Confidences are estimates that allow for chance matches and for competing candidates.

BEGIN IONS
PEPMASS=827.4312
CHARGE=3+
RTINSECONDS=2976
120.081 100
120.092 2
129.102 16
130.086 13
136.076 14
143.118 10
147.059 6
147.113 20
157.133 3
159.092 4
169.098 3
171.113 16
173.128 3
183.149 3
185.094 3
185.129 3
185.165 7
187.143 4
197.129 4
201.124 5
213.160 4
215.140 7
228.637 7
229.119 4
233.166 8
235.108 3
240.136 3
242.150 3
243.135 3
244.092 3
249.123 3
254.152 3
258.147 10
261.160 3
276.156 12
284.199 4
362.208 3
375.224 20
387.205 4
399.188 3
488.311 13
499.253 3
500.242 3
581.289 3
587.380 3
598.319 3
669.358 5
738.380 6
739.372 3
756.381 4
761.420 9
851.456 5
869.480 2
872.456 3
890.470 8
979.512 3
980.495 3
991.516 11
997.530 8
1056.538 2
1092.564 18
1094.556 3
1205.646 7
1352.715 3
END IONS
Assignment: VALENAASIAGMFLTTEC(pam)VIVEK, very likely
Molecular formula: C109H182N26O35S2
Theoretical neutral mass: 2479.2702 Da
Share of listed intensity explained: 86%
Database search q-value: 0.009
Precursor neutral mass: 2479.272 Da
Stretches of unproven order: V1-A2, E4-A6, A10-G11
Peak assignments: y1 = 147.113; y2 = 276.156; y3 = 375.224; y4 = 488.311; y5 = 587.380; y6 = 761.420; y7 = 890.470; y8 = 991.516; y9 = 1092.564; y10 = 1205.646; y11 = 1352.715; b2 = 171.113; b3 = 284.199; b6 = 598.319; b7 = 669.358; b8 = 756.381; b9 = 869.480; b11 = 997.530; y1-H2O = 129.102; y1-NH3 = 130.086; y2-H2O = 258.147; y7-H2O = 872.456; b6-NH3 = 581.289; b8-H2O = 738.380; b8-NH3 = 739.372; b9-H2O = 851.456; b11-H2O = 979.512; b11-NH3 = 980.495; a2 = 143.118; AL-CO internal = 157.133; SI-CO internal = 173.128; AL internal = 185.129; VI-CO internal = 185.165; LT-CO internal = 187.143; LT-H2O internal = 197.129; SI internal = 201.124; VI internal = 213.160; LT internal = 215.140; VE internal = 229.119; FL-CO internal = 233.166; IAG internal = 242.150; LE internal = 243.135; EN internal = 244.092; FL internal = 261.160; FLT internal = 362.208; C(pam)VI internal = 387.205; immonium F = 120.081

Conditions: Cleaved with trypsin. Measured on Q Exactive HF (HCD).